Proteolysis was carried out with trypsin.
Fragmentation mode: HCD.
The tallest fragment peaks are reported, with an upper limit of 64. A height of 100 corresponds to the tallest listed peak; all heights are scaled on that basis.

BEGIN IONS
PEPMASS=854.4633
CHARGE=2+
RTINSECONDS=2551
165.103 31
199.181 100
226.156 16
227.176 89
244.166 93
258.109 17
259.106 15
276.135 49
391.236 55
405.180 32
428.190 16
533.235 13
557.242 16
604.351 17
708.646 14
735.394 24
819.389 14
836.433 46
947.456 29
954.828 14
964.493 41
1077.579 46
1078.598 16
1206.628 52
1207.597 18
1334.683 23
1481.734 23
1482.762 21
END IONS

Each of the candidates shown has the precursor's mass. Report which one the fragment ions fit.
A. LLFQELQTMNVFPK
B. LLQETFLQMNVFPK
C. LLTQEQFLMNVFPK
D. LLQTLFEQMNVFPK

Answer: A, LLFQELQTMNVFPK. Ion matches (b and y): 11 for A, 6 for B, 6 for C and 6 for D.

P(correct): 0.99
Fragment annotation: 199.181 is a_2 | 226.156 is y_2-H2O | 227.176 is b_2 | 244.166 is y_2 | 258.109 is internal-QE | 276.135 is internal-FQ | 391.236 is y_3 | 405.180 is internal-FQE | 604.351 is y_5 | 735.394 is y_6 | 836.433 is y_7 | 947.456 is y_8-NH3 | 964.493 is y_8 | 1077.579 is y_9 | 1206.628 is y_10 | 1334.683 is y_11 | 1481.734 is y_12